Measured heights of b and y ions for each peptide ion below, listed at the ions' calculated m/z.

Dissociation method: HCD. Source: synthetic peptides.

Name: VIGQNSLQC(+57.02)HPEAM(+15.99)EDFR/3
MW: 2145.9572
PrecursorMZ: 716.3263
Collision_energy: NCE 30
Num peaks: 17
175.119 16 y1+
213.160 37 b2+
270.181 5 b3+
322.187 68 y2+
437.214 5 y3+
505.716 8 y8++
566.257 6 y4+
569.277 6 b10++
654.261 8 y10++
774.832 8 y12++
818.348 24 y13++
875.370 32 y14++
939.399 9 y15++
967.910 100 y16++
1010.425 38 y8+
1024.452 10 y17++
1307.514 7 y10+

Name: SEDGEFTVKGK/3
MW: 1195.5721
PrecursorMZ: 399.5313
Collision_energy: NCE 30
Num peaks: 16
147.113 32 y1+
204.134 39 y2+
217.082 78 b2+
266.676 8 y5++
332.109 9 b3+
332.229 55 y3+
340.211 28 y6++
404.732 9 y7++
431.298 46 y4+
433.243 67 y8++
490.756 100 y9++
532.345 80 y5+
555.277 18 y10++
679.414 89 y6+
808.456 8 y7+
865.478 7 y8+

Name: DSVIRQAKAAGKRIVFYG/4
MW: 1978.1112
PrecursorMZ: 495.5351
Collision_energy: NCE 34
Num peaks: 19
203.066 16 b2+
239.103 32 y2+
302.135 9 b3+
449.759 5 b8++
461.272 17 b13+++
485.277 22 b9++
498.967 5 b14+++
520.796 8 b10++
531.990 31 b15+++
560.002 6 y15+++
571.320 8 b5+
581.013 100 b16+++
593.025 8 y16+++
635.367 10 b17+++
699.378 7 b6+
770.416 15 b7+
797.481 15 b15++
871.015 7 b16++
898.510 7 b8+

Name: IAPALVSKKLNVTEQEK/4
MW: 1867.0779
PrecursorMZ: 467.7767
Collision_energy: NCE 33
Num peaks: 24
147.113 73 y1+
185.128 62 b2+
276.155 20 y2+
282.181 43 b3+
353.218 10 b4+
404.214 13 y3+
468.268 96 y12+++
505.963 7 y13+++
529.642 13 y14+++
533.257 13 y4+
544.801 14 y9++
561.993 100 y15+++
585.672 16 y16+++
608.848 16 y10++
634.304 36 y5+
652.364 52 y11++
701.899 48 y12++
733.373 11 y6+
758.441 71 y13++
793.959 61 y14++
847.416 23 y7+
960.500 32 y8+
1088.595 14 y9+
1303.722 7 y11+

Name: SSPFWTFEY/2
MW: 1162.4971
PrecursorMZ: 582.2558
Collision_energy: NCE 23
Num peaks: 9
175.071 8 b2+
182.081 100 y1+
419.193 12 b4+
458.192 20 y3+
559.240 24 y4+
605.272 18 b5+
706.320 10 b6+
745.319 15 y5+
989.440 10 y7+

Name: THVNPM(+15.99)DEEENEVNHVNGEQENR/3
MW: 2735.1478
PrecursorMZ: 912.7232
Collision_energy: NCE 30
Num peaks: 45
175.119 5 y1+
239.114 100 b2+
289.162 10 y2+
338.182 56 b3+
418.204 2 y3+
452.225 32 b4+
541.752 6 y9++
546.263 7 y4+
549.278 1 b5+
598.774 5 y10++
648.308 2 y11++
656.759 1 b11++
675.306 2 y5+
696.313 1 b6+
721.280 4 b12++
732.327 10 y6+
769.851 3 y13++
811.340 2 b7+
834.372 2 y14++
846.370 33 y7+
896.366 3 b15++
898.893 2 y15++
940.383 1 b8+
945.438 17 y8+
945.900 2 b16++
963.415 5 y16++
1002.921 1 b17++
1020.928 3 y17++
1069.426 1 b9+
1082.497 10 y9+
1094.446 2 y18++
1142.972 19 y19++
1159.983 5 b20++
1196.540 12 y10+
1199.994 11 y20++
1224.504 1 b21++
1249.528 7 y21++
1295.609 4 y11+
1312.511 1 b11+
1424.651 2 y12+
1441.554 2 b12+
1538.694 2 y13+
1540.622 1 b13+
1654.665 1 b14+
1667.737 1 y14+

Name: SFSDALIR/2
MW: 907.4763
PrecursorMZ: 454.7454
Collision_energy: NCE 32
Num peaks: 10
175.119 11 y1+
235.108 15 b2+
288.203 5 y2+
322.140 1 b3+
401.287 7 y3+
437.167 1 b4+
472.324 37 y4+
587.351 17 y5+
674.383 100 y6+
821.452 2 y7+

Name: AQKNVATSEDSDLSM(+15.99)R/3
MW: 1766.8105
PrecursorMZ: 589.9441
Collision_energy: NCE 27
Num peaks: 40
175.119 9 y1+
200.103 26 b2+
261.639 7 y4++
271.158 2 b5++
306.677 8 b6++
319.152 2 y5++
322.154 10 y2+
328.198 3 b3+
357.201 10 b7++
362.668 8 y6++
400.717 5 b8++
409.186 78 y3+
420.182 8 y7++
442.241 12 b4+
465.238 5 b9++
484.703 5 y8++
522.270 55 y4+
522.751 20 b10++
528.219 10 y9++
541.309 35 b5+
566.267 6 b11++
578.743 8 y10++
612.346 44 b6+
614.262 4 y11++
623.781 16 b12++
637.297 60 y5+
680.323 2 b13++
713.394 31 b7+
724.329 78 y6+
784.865 26 y14++
800.426 23 b8+
839.356 100 y7+
848.894 2 y15++
929.469 7 b9+
968.399 27 y8+
1044.496 7 b10+
1055.431 32 y9+
1156.479 15 y10+
1227.516 2 y11+
1246.555 7 b12+

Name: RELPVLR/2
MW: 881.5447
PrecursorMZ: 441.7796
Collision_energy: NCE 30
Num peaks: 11
175.119 100 y1+
248.648 8 b4++
286.151 4 b2+
288.203 7 y2+
387.271 3 y3+
399.235 21 b3+
484.324 22 y4+
595.356 52 b5+
597.408 25 y5+
708.440 44 b6+
726.451 28 y6+